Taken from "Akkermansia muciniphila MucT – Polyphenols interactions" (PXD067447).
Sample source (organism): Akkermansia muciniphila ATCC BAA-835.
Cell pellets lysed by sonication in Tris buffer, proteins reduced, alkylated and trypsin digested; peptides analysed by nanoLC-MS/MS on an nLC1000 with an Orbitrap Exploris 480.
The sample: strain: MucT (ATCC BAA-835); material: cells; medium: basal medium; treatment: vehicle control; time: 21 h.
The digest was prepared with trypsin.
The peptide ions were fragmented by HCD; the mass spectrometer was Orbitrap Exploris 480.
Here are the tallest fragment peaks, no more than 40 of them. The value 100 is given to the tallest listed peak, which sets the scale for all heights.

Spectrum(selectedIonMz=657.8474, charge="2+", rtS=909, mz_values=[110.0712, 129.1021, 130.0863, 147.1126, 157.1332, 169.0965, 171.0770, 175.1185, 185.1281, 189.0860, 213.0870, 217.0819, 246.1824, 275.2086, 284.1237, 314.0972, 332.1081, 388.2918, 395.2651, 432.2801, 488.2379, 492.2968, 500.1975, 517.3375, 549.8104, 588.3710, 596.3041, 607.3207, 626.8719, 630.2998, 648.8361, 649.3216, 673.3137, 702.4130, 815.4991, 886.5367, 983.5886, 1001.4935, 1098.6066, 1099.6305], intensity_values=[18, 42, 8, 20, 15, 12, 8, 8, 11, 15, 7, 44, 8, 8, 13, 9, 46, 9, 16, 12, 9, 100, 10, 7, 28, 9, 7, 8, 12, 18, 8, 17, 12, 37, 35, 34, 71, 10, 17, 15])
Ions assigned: 147.1126 [y1 +K]; 275.2086 [y2 +K]; 388.2918 [y3 +L]; 517.3375 [y4 +E]; 588.3710 [y5 +A]; 702.4130 [y6 +N]; 815.4991 [y7 +L]; 886.5367 [y8 +A]; 983.5886 [y9 +P]; 492.2968 [y9^2]; 1098.6066 [y10 +D]; 549.8104 [y10^2]; 607.3207 [y11^2 +D]; 217.0819 [b2 +TD]; 332.1081 [b3 +D]; 500.1975 [b5 +PA]; 129.1021 [y1-H2O]; 130.0863 [y1-NH3]; 314.0972 [b3-H2O]; 189.0860 [a2]; 648.8361 [precursor-H2O^2]; 157.1332 [AL-CO internal]; 169.0965 [PA internal]; 185.1281 [AL internal]; 213.0870 [DP internal]; 284.1237 [DPA internal]; 596.3041 [PALNAE internal]
Potential peptides:
- TDDPALNAELKK (confident, 99%)
Formula: C56H95N15O21
Theoretical neutral mass: 1313.6827 Da
Explained intensity: 79%
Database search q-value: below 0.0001
Neutral mass: 1313.680 Da